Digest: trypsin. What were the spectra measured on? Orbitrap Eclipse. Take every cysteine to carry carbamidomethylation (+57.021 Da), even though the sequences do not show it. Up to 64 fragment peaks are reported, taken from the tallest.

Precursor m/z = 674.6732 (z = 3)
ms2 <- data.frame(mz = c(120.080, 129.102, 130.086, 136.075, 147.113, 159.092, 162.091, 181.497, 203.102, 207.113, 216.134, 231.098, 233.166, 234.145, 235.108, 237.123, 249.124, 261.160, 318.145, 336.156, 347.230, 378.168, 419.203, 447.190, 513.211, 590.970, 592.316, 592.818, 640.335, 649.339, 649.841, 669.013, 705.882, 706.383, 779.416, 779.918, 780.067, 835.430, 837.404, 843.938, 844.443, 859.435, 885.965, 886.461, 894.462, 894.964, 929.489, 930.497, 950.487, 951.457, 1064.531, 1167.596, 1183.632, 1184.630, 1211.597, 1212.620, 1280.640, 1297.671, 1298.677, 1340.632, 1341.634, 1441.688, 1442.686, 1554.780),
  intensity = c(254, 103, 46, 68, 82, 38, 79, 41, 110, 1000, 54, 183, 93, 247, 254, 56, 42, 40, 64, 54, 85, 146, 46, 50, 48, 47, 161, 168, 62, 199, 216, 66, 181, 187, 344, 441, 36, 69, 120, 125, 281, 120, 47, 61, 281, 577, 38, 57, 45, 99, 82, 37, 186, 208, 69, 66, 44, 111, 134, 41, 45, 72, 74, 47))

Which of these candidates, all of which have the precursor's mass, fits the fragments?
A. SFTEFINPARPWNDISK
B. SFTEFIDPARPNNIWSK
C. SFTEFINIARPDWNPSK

Answer: A
b and y ions matched to peaks: 14 for A, 10 for B and 12 for C.

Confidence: 0.99
Fragment matches:
mz,ion
120.080,imm F
129.102,y(1)-H2O
130.086,y(1)-NH3
147.113,y(1)
159.092,imm W
203.102,internal TE-CO
207.113,a(2)
216.134,y(2)-H2O
231.098,internal TE
233.166,internal FI-CO
234.145,y(2)
235.108,b(2)
249.124,internal FT
261.160,internal FI
318.145,b(3)-H2O
336.156,b(3)
347.230,y(3)
378.168,internal FTE
447.190,b(4)-H2O
513.211,internal PWND
592.316,y(10)++
592.818,y(10)++ isotope
640.335,y(11)-H2O++
649.339,y(11)++
649.841,y(11)++ isotope
705.882,y(12)++
706.383,y(12)++ isotope
779.416,y(13)++
779.918,y(13)++ isotope
835.430,y(14)-NH3++
843.938,y(14)++
859.435,y(7)
894.462,y(15)++
894.964,y(15)++ isotope
1183.632,y(10)
1184.630,y(10) isotope
1280.640,y(11)-NH3
1297.671,y(11)
1298.677,y(11) isotope